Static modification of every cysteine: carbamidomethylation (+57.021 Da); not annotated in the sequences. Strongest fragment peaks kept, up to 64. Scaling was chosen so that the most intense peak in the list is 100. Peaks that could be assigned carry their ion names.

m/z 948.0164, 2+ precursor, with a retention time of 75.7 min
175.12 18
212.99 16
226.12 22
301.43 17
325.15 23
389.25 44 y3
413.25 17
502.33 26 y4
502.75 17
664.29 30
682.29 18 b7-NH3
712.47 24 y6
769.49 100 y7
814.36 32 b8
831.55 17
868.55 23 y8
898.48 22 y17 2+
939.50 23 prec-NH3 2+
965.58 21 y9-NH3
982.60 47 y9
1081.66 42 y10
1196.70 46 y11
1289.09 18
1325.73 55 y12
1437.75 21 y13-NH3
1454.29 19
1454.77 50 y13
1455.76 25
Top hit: VGNGLEEDVNVGPIINKK
Confidence: confident
Lower-ranked matches: none close
Chemical formula: C82H139N23O28 | Theoretical neutral mass: 1894.0160 Da | Precursor mass error: +1.2 ppm | Matched intensity: 71% | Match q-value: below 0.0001 | Protein: Aldehyde dehydrogenase (BATR1942_20665, A0ABN3ZJD4) | Taxon: Bacillus atrophaeus | Order not fixed by the main ion series: G2-L5, P13-I14, N16-K18

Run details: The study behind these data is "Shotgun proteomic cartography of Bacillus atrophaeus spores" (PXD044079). Species: Bacillus atrophaeus ATCC 9372. Sample conditions: strain: ATCC 9372; material: spores; extract: SDS-PAGE single band, trypsin digest. The digest was prepared with trypsin. For these measurements the instrument was Q Exactive HF.